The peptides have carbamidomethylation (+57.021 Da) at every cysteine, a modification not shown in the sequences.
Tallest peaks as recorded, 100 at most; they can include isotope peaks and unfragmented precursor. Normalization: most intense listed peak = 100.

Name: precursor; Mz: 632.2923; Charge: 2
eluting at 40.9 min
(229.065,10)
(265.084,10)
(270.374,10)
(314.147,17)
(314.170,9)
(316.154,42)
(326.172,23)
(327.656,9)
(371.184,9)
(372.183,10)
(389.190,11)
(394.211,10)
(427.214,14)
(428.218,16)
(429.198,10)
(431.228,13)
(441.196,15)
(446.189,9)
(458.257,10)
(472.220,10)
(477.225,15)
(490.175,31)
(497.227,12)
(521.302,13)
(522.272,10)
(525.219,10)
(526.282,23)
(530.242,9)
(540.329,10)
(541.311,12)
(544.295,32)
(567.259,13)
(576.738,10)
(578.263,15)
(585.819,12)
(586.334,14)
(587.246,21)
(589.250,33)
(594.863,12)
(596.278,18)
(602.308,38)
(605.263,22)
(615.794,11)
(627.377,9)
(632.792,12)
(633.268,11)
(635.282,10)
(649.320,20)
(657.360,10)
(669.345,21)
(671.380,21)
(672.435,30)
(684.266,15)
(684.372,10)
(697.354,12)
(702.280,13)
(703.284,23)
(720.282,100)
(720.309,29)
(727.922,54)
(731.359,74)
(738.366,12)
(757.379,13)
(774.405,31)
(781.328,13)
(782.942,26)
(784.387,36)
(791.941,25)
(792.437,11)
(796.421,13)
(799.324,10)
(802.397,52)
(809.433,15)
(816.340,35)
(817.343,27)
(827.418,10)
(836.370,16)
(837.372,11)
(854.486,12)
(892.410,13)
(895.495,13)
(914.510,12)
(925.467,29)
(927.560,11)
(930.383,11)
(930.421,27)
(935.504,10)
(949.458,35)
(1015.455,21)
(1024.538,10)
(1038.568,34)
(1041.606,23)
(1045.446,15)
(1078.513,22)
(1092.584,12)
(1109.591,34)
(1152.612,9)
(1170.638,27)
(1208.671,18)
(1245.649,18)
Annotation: y5 at 544.295; b4 at 389.190; b6 at 605.263; b7 at 720.282; b9 at 930.421; b10 at 1045.446; y3-H2O at 316.154; y5-H2O at 526.282; y10-H2O at 1015.455; b5-H2O at 472.220; b6-H2O at 587.246; b7-H2O at 702.280; b8-H2O at 799.324
Candidates:
1) MVGTTDDPIDSL | leaning
Precursor neutral mass: 1262.570 Da

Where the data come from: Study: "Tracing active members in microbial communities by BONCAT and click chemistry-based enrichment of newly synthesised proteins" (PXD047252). The study's record names Saccharomyces cerevisiae and Escherichia coli str. K-12 substr. W3110. Experimental condition: extract: newly synthesised protein eluate (amino acid-blocked streptavidin beads). Proteolysis was carried out with trypsin. Run on Bruker Daltonics timsTOF series.